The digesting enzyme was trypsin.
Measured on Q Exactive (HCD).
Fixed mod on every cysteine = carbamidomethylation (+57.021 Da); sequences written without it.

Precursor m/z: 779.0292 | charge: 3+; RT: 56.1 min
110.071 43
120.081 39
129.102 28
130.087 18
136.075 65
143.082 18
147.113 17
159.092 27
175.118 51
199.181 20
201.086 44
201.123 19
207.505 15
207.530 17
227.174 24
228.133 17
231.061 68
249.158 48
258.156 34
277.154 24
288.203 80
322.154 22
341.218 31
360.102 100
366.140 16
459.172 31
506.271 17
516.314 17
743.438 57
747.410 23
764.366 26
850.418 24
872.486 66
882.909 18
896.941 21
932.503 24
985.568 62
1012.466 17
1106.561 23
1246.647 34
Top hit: DDEVIAAANEHGIAMIFTDM(ox)R, 0.70; alternatively DDEVIAAANEHGIAM(ox)IFTDMR, 0.15
Same sequence; the site is what is uncertain.
Labelled peaks (top candidate): {"y1": 175.12, "y2": 322.15, "b2": 231.06, "b3": 360.10, "b4": 459.17, "y2-CH4SO": 258.16, "y10-CH4SO": 1106.56, "Imm-H": 110.07, "Imm-F": 120.08}